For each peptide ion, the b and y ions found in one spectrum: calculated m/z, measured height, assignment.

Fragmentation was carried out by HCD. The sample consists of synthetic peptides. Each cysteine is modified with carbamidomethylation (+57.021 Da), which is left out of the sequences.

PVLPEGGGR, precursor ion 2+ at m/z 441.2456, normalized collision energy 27
    175.12|10 (y1)
    197.13|70 (b2)
    286.64|11 (y6^2)
    310.21|33 (b3)
    343.19|15 (y7^2)
    346.18|5 (y4)
    475.23|4 (y5)
    572.28|100 (y6)
    685.36|41 (y7)
    784.43|8 (y8)

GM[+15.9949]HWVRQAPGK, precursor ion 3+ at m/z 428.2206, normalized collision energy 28
    147.11|15 (y1)
    204.13|6 (y2)
    205.06|9 (b2)
    301.19|12 (y3)
    328.70|7 (y6^2)
    342.12|7 (b3)
    372.22|2 (y4)
    378.23|15 (y7^2)
    392.19|3 (b6^2)
    456.22|7 (b7^2)
    471.27|53 (y8^2)
    491.74|21 (b8^2)
    528.20|2 (b4)
    539.80|100 (y9^2)
    568.77|15 (b10^2)
    755.45|6 (y7)
    941.53|4 (y8)
    982.47|2 (b8)

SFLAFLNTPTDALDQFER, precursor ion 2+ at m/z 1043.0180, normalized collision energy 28
    175.12|8 (y1)
    235.11|15 (b2)
    348.19|31 (b3)
    419.23|32 (b4)
    451.23|5 (y3)
    566.30|26 (b5)
    579.29|6 (y4)
    679.38|15 (b6)
    694.32|12 (y5)
    793.42|5 (b7)
    807.40|8 (y6)
    878.44|11 (y7)
    894.47|10 (b8)
    1191.56|100 (y10)
    1292.61|43 (y11)
    1406.65|62 (y12)
    1519.74|32 (y13)
    1666.81|16 (y14)

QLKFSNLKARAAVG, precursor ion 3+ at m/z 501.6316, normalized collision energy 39
    175.11|9 (y2)
    242.15|56 (b2)
    336.71|7 (y7^2)
    473.28|11 (y5)
    480.29|3 (b8^2)
    493.79|8 (y10^2)
    515.81|4 (b9^2)
    517.31|3 (b4)
    544.32|100 (y6)
    567.32|13 (y11^2)
    631.37|15 (y12^2)
    672.42|66 (y7)
    718.39|10 (b6)
    785.50|14 (y8)
    831.47|3 (b7)
    899.54|7 (y9)
    986.57|13 (y10)
    1133.64|8 (y11)

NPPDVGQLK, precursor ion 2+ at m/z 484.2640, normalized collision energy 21
    147.11|3 (y1)
    212.10|27 (b2)
    260.20|2 (y2)
    309.16|2 (b3)
    378.72|58 (y7^2)
    388.26|1 (y3)
    424.18|1 (b4)
    427.24|100 (y8^2)
    445.28|11 (y4)
    523.25|1 (b5)
    544.35|8 (y5)
    659.37|7 (y6)
    708.33|1 (b7)
    756.43|96 (y7)
    821.42|1 (b8)
    853.48|2 (y8)